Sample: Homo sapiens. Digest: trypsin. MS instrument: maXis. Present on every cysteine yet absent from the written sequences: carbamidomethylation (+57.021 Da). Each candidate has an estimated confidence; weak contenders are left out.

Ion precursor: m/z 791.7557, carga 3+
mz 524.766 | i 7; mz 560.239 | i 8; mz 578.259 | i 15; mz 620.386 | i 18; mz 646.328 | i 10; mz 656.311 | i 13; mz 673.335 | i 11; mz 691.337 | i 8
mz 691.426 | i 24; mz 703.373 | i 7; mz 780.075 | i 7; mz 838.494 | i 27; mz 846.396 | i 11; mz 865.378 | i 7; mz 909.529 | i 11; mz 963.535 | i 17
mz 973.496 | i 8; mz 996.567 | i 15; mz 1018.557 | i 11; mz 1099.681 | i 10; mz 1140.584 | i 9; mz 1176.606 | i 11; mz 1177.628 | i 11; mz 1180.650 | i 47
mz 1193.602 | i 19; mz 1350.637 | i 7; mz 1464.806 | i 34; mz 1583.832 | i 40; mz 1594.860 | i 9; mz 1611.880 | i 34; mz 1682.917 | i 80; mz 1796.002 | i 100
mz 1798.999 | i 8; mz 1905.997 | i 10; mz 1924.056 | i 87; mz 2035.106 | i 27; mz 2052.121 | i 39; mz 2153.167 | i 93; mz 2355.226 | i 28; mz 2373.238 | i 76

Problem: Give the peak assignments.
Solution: 620.386 is y(5) | 691.426 is y(6) +A | 838.494 is y(7) +F | 909.529 is y(8) +A | 996.567 is y(9) +S | 1180.650 is y(11) +PS | 1464.806 is y(13) +RQ | 1611.880 is y(14) +F | 1682.917 is y(15) +A | 1796.002 is y(16) +L | 1924.056 is y(17) +Q | 2052.121 is y(18) +Q | 2153.167 is y(19) +T | 578.259 is b(5) | 691.337 is b(6) +L | 1193.602 is b(10) | 1594.860 is y(14)-NH3 | 2035.106 is y(18)-NH3 | 673.335 is b(6)-H2O | 524.766 is b(9)-NH3^2 | 2373.238 is p

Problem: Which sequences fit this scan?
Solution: GYTQQLAFRQPSSAFAAFVKR (prob. 0.99)

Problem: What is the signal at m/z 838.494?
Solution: m/z 838.494 is due to y(7), that is, the last 7 residues (FAAFVKR), charge 1+.

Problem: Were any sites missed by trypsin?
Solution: The count is 2, after R9 and K20.

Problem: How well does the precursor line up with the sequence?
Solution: Using the theoretical m/z of 791.7536, one obtains an error of +2.7 ppm.